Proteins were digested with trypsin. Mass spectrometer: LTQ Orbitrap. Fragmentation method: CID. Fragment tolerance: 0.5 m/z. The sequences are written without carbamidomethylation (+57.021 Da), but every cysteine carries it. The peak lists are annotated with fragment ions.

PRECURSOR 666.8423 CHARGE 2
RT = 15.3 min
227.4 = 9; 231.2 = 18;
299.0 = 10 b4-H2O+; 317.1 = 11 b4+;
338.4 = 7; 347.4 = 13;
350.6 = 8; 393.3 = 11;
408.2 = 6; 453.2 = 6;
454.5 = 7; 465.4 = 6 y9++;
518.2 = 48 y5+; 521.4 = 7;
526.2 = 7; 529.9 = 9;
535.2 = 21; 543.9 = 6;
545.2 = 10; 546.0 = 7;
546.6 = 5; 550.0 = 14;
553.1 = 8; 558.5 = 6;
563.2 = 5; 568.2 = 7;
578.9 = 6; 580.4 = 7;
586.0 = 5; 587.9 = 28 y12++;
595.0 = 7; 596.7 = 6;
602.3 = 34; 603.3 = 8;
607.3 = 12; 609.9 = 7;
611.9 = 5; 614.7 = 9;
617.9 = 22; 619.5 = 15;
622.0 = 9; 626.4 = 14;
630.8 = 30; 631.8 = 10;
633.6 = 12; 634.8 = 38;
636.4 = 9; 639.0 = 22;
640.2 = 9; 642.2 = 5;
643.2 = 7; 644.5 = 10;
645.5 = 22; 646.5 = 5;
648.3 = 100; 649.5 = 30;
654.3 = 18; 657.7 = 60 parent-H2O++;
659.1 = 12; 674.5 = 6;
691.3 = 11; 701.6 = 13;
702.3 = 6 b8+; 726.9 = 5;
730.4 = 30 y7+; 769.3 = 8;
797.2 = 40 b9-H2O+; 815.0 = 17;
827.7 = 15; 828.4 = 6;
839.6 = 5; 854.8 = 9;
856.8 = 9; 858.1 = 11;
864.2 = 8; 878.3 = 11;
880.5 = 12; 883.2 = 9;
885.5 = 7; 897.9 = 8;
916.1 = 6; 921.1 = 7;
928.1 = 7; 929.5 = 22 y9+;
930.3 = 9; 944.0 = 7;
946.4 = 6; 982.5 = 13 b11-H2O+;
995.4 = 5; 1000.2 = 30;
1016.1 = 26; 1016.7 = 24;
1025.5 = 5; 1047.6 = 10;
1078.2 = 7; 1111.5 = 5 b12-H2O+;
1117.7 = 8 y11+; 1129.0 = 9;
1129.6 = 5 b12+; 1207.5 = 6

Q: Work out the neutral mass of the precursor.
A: 1331.670 Da, i.e. (m/z − 1.00728) × 2.

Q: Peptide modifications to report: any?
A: No reportable modification.

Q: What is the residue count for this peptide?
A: The peptide is 14 residues long.

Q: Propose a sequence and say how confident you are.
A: SAGTSAQVLGQEGK - 99%

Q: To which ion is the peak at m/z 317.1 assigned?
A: m/z 317.1 is due to b4+, that is, the first 4 residues (SAGT), charge 1+.